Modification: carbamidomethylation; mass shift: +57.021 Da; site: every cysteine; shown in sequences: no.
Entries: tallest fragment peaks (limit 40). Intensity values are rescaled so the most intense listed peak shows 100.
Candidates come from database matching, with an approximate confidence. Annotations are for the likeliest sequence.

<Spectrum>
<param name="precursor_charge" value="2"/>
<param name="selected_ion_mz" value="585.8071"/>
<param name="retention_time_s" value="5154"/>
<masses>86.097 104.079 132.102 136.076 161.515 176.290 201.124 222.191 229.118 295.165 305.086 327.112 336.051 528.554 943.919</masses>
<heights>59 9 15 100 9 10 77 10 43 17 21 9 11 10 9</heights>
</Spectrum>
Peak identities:
Imm-Y	136.08
a2	201.12
Imm-L/I	86.10
b2	229.12
y2	295.17
y1	132.10
Interpretation: DIVSFNSLYL
Estimated confidence: fairly high, 90%
Chemical formula: C55H83N11O17
Monoisotopic mass: 1169.5968 Da
Precursor error: +2.4 ppm
Intensity explained: 76%
Bonds covered: 3 of 9
Species: Sordaria macrospora

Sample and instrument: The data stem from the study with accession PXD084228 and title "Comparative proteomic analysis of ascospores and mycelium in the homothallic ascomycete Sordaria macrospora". Taxonomy: Sordaria macrospora. Enzyme: trypsin. The spectra come from Q Exactive HF, and fragmentation was by HCD.